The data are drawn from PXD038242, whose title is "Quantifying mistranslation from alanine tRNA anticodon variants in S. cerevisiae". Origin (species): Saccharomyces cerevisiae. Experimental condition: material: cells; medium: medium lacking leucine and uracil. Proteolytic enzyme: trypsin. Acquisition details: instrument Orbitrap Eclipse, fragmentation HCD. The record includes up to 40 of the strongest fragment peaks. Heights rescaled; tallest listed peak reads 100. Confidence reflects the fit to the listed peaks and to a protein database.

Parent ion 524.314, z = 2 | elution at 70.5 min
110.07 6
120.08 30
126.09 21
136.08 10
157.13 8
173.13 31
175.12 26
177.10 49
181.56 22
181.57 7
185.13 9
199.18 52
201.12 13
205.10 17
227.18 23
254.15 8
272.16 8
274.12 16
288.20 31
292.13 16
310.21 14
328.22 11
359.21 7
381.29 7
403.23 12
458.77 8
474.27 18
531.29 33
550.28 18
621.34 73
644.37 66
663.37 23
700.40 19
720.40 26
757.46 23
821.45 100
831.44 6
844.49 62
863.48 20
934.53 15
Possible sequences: {"LLTVFALDR": 0.99}
Protein match: TATA-binding protein-associated factor MOT1 (MOT1, P32333)
Residues: 354-362
Observed mass: 1046.613 Da
Peak labels: 120.08 [F immonium], 157.13 [int(AL-CO)], 173.13 [int(TV-CO)], 175.12 [y1], 185.13 [int(AL)], 199.18 [a2], 201.12 [int(TV)], 227.18 [b2], 310.21 [b3-H2O], 328.22 [b3], 403.23 [y3], 458.77 [y8-H2O^2], 474.27 [y4], 621.34 [y5], 720.40 [y6], 821.45 [y7], 934.53 [y8]
Apparently also in the isolation window: GFSLLQDLR/2 at m/z 524.80, with 205.10 [b2], 288.20 [y2], 292.13 [b3], 531.29 [y4], 644.37 [y5], 757.46 [y6], 844.49 [y7]